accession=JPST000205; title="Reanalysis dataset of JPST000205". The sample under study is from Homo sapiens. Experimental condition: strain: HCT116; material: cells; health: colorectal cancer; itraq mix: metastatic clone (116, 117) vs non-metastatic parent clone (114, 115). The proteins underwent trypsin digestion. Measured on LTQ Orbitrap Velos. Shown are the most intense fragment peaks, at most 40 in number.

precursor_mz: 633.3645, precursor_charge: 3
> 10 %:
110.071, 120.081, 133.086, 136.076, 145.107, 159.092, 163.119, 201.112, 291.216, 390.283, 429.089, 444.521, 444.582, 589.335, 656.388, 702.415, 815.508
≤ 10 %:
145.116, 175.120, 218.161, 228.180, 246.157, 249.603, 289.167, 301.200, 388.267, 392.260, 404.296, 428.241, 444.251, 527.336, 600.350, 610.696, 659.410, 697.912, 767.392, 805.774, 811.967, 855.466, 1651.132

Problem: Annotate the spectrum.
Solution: [(291.216, "y1"), (390.283, "y2"), (527.336, "y3"), (656.388, "y4"), (855.466, "y6"), (428.241, "y6++"), (246.157, "b1"), (589.335, "b4"), (702.415, "b5"), (815.508, "b6"), (218.161, "a1"), (110.071, "imm. H"), (145.107, "whole tag")]

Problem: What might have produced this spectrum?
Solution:
1. (itraq4)-TLTELILDAQEHVK(itraq4) (99%)

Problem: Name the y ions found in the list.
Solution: y1, y2, y3, y4 and y6.

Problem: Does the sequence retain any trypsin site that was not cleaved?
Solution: It has none.

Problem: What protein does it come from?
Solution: Nucleolar transcription factor 1 (UBTF, P17480), residues 84 to 97.